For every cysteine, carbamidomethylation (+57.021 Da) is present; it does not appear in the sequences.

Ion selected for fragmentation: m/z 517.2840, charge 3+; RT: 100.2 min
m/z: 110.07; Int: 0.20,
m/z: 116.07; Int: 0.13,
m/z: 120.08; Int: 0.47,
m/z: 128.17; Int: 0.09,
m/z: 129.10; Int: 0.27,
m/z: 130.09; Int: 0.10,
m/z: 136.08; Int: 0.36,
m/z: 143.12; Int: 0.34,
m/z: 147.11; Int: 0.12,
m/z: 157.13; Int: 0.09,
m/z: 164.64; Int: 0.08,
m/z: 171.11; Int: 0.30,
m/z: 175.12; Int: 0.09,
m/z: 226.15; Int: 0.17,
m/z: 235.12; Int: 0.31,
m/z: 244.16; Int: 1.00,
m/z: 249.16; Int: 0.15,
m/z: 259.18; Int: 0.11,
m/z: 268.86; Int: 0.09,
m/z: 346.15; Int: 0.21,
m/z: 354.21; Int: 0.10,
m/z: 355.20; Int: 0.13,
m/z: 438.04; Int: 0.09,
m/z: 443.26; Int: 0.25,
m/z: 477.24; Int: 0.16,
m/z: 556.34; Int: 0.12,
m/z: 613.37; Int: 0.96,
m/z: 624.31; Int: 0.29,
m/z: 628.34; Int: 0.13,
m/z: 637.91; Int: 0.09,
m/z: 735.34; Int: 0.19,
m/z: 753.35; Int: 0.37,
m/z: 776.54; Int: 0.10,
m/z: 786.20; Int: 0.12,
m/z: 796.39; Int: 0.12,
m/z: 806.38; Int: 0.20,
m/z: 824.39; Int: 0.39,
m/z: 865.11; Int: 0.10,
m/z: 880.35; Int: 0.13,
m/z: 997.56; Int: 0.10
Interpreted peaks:
147.11  y1
244.16  y2
443.26  y4
556.34  y5
613.37  y6
235.12  b2
477.24  b4
624.31  b5
753.35  b6
824.39  b7
129.10  y1-H2O
130.09  y1-NH3
226.15  y2-H2O
354.21  y3-H2O
355.20  y3-NH3
346.15  b3-H2O
735.34  b6-H2O
806.38  b7-H2O
796.39  a7
143.12  LG-CO internal
171.11  LG internal
110.07  imm(H)
120.08  imm(F)
Suggested sequence: HPELFEALGIAQPK [0.99]
Elemental formula: C72H112N18O20
Matched intensity: 77%
Bond coverage: 10 of 13
Protein match: 26S proteasome regulatory subunit 8 (PSMC5, A0A671UJ01)
Position in protein: 171-184
Precursor neutral mass: 1548.830 Da
Residues whose order the peaks leave open: H1-P2, E3-L4, A11-Q12

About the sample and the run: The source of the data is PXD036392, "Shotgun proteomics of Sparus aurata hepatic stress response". The sample analysed here came from Sparus aurata. Label-free shotgun proteomics of gilthead seabream liver to characterise the hepatic stress response. Three separate trials (overcrowding, repeated net handling with air exposure, and hypoxia) each compared a control group with a challenged group in triplicate tanks, with two fish sampled per tank. Sample conditions: material: liver; trial: net handling; time: 45 days. Cleaved with trypsin. The instrument was Q Exactive.